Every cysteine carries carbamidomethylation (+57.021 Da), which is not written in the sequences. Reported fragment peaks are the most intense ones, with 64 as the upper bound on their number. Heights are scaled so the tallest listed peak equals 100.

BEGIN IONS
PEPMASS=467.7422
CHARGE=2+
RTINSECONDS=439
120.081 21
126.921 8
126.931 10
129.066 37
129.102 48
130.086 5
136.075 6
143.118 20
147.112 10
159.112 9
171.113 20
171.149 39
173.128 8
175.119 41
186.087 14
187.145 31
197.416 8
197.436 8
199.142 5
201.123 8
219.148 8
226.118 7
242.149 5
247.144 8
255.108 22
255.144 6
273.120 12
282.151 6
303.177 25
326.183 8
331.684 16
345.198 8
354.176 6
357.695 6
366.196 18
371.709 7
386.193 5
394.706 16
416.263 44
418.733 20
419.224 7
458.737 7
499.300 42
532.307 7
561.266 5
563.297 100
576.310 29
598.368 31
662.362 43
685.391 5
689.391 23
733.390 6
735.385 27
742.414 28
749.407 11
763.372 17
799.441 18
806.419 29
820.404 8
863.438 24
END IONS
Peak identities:
175.119: y1
303.177: y2
416.263: y3
563.297: y4
282.151: y4++
662.362: y5
331.684: y5++
749.407: y6
806.419: y7
863.438: y8
129.066: b2
186.087: b3
273.120: b4
499.300: y4-CH4SO
598.368: y5-CH4SO
366.196: y6-H2O++
394.706: y7-H2O++
799.441: y8-CH4SO
255.108: b4-H2O
354.176: b5-H2O
458.737: precursor-H2O++
242.149: int IQ
Assignment: AGGSVM[Oxidation]IQR (confidence 0.99)
Molecular formula: C37H67N13O13S
Bond coverage: 8 of 8
Stretches of unproven order: none

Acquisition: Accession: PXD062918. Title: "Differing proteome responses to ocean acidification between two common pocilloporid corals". Source organism: Stylophora pistillata. The sample: material: whole body tissue; treatment: seawater pCO2 ~940 ppm; time: 62 days; medium: seawater at 28 C; method: Q Exactive HF, label-free. Enzyme: trypsin. Fragmentation = HCD.